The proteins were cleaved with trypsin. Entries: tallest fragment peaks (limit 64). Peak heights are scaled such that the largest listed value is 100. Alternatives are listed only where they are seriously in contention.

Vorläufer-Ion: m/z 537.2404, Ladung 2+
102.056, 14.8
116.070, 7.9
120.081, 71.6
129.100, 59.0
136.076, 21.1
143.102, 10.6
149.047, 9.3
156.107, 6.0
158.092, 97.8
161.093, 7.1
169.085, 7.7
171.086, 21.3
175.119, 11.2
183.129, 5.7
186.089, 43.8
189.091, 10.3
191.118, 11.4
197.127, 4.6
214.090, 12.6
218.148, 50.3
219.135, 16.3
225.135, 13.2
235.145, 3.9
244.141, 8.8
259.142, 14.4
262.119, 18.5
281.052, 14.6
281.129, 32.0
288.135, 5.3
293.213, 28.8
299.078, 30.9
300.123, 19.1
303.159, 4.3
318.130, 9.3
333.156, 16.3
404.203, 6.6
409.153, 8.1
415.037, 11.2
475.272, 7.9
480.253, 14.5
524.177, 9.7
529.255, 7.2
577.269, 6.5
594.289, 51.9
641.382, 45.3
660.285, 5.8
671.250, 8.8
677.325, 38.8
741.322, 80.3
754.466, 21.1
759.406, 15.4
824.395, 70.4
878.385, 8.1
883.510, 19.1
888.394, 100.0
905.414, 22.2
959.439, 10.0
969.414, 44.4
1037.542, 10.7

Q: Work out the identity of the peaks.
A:
| m/z | ion |
|---|---|
| 218.15 | y2 |
| 480.25 | y4 |
| 594.29 | y5 |
| 741.32 | y6 |
| 888.39 | y7 |
| 959.44 | y8 |
| 186.09 | b2 |
| 333.16 | b3 |
| 577.27 | y5-NH3 |
| 677.33 | y6-CH4SO |
| 824.40 | y7-CH4SO |
| 158.09 | a2 |
| 262.12 | int NF |
| 409.15 | int FM(ox)N |
| 120.08 | imm F |

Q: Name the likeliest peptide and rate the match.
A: NAFM(ox)NFDAK - very strong

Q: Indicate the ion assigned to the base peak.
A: The ion at m/z 888.394 is y7, corresponding to the last 7 residues (FMNFDAK), charge 1+.

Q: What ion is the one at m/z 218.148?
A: The m/z 218.148 peak is y2, meaning the last 2 residues (AK), charge 1+.

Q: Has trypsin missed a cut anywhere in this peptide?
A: Zero missed sites.

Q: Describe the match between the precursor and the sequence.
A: The calculated m/z comes out at 537.2397, for an error of +1.4 ppm.